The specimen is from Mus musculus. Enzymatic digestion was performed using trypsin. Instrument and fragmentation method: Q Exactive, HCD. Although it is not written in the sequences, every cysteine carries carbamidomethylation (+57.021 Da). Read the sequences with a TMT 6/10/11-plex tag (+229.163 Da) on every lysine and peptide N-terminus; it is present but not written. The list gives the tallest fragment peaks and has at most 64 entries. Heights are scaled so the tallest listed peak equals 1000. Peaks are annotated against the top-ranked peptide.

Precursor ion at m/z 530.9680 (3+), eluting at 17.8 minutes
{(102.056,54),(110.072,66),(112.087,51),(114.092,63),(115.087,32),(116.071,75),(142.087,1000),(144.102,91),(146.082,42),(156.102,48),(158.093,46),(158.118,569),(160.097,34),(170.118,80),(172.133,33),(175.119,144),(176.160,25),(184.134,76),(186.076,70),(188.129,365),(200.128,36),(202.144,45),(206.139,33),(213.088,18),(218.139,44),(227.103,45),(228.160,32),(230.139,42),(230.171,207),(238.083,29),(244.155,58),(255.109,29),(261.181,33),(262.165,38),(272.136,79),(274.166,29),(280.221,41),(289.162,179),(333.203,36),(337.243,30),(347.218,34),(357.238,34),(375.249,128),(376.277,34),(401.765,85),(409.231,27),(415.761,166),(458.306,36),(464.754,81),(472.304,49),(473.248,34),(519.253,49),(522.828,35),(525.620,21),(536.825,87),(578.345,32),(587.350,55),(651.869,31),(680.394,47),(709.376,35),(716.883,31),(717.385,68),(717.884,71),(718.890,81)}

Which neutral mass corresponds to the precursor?
M = (m/z − 1.00728) × 3 = 1589.882 Da.

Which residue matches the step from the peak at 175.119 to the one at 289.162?
The spacing of 114.043 matches asparagine (N), whose residue mass is 114.043.

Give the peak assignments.
175.119 -> y1 +R | 289.162 -> y2 +N | 519.253 -> y4 +TE | 415.761 -> b3++ +KNE | 472.304 -> b4++ +L | 536.825 -> b5++ +E | 587.350 -> b6++ +T | 651.869 -> b7++ +E | 158.093 -> y1-NH3 | 272.136 -> y2-NH3 | 578.345 -> b6-H2O++ | 102.056 -> imm(E) | 112.087 -> imm(R-NH3) | 230.171 -> cleaved tag

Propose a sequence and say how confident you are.
KNELETENR
Confidence: 0.99

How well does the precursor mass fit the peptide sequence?
Theoretical m/z 530.9666; mass error +2.7 ppm.

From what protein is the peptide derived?
Protein Hook homolog 3 (Hook3, Q8BUK6), residues 503 to 511.

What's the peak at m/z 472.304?
The ion observed at m/z 472.304 is b4++. It represents the first 4 residues (KNEL), charge 2+.